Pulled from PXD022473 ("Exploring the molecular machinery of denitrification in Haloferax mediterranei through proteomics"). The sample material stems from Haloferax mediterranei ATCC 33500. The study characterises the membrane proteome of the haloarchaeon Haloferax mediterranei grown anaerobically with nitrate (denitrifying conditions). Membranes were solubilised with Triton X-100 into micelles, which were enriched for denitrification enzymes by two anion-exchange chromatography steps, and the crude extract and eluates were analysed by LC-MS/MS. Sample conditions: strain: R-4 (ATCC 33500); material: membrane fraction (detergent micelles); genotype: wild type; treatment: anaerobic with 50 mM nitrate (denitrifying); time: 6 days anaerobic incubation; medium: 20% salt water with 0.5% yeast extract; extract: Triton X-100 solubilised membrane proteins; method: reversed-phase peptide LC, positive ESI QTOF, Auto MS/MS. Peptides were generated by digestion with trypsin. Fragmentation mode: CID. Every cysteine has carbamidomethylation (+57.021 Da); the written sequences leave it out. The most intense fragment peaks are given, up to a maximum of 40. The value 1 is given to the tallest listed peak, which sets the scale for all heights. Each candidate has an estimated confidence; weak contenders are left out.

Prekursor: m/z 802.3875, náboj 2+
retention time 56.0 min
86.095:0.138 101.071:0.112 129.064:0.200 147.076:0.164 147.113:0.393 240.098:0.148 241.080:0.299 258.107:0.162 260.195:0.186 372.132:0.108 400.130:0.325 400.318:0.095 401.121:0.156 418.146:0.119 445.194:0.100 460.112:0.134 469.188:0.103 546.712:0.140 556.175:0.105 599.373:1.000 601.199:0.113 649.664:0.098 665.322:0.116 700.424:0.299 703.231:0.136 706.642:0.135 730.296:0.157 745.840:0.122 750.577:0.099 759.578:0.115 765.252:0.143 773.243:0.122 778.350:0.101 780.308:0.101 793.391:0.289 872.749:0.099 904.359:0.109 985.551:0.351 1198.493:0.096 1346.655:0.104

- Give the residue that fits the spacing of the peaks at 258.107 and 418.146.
  The observed gap, 160.039, agrees with the residue mass of cysteine (C) with carbamidomethylation, 160.031.

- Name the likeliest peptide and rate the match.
    EQCSNN(+0.98)GITPLELK, probability 0.95

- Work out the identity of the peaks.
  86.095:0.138 [imm(L/I)] 101.071:0.112 [imm(Q)] 129.064:0.200 [?] 147.076:0.164 [?] 147.113:0.393 [y1] 240.098:0.148 [b2-H2O] 241.080:0.299 [b2-NH3] 258.107:0.162 [b2] 260.195:0.186 [y2] 372.132:0.108 [?] 400.130:0.325 [b3-H2O] 400.318:0.095 [?] 401.121:0.156 [?] 418.146:0.119 [b3] 445.194:0.100 [?] 460.112:0.134 [?] 469.188:0.103 [?] 546.712:0.140 [?] 556.175:0.105 [?] 599.373:1.000 [y5] 601.199:0.113 [b5-H2O] 649.664:0.098 [?] 665.322:0.116 [y12-NH3++] 700.424:0.299 [y6] 703.231:0.136 [?] 706.642:0.135 [?] 730.296:0.157 [?] 745.840:0.122 [?] 750.577:0.099 [?] 759.578:0.115 [?] 765.252:0.143 [?] 773.243:0.122 [b7-H2O] 778.350:0.101 [?] 780.308:0.101 [?] 793.391:0.289 [parent-H2O++] 872.749:0.099 [?] 904.359:0.109 [b8] 985.551:0.351 [y9] 1198.493:0.096 [b11-NH3] 1346.655:0.104 [y12]

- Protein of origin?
  Phosphate ABC transporter periplasmic substrate-binding protein (pstS2, I3R759), residues 123 to 136.

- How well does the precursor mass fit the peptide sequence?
  Theoretical m/z 802.3852; mass error +2.8 ppm.

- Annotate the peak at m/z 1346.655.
  That peak, m/z 1346.655, is y12: the last 12 residues (CSNNGITPLELK), charge 1+.

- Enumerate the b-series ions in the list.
  b2, b3 and b8.